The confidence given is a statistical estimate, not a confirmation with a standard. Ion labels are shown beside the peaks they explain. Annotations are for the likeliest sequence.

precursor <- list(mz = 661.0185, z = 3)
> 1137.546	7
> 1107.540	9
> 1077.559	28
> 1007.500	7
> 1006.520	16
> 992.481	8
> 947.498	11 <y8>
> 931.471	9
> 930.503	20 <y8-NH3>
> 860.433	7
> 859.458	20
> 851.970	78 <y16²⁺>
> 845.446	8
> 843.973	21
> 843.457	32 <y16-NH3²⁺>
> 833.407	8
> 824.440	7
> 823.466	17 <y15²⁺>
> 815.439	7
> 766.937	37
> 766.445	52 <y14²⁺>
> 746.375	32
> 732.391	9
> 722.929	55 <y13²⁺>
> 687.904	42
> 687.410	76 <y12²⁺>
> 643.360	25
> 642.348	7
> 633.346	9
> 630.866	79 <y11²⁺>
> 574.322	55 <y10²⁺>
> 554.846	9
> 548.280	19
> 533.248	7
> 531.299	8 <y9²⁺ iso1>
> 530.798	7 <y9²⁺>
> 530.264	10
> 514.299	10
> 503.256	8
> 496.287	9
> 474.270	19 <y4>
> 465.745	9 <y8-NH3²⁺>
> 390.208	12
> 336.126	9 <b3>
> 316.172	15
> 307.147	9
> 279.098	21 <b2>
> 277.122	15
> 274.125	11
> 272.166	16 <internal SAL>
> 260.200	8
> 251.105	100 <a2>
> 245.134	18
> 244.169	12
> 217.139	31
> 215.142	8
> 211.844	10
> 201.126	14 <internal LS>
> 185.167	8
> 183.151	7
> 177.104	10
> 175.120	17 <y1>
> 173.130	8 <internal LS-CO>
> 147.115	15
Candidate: DYGNSALLSLPGYRPTTR
ID confidence: 99%
Mods: none | Chemical formula: C87H137N25O28 | Share of listed intensity explained: 55% | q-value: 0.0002 | Species: Homo sapiens | Observed mass: 1980.034 Da | Residues whose order the peaks leave open: D1-Y2, P11-R14, P15-T17

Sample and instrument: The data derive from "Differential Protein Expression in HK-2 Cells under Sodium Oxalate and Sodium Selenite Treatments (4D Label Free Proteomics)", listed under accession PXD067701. The sample was obtained from Homo sapiens. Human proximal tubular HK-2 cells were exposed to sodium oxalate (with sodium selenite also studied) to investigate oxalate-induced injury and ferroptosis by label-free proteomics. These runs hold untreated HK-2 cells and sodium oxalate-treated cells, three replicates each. Recorded for this sample: strain: HK-2; material: cells. Protein cleavage by trypsin. The instrument in this experiment was Q Exactive; ions were fragmented by HCD.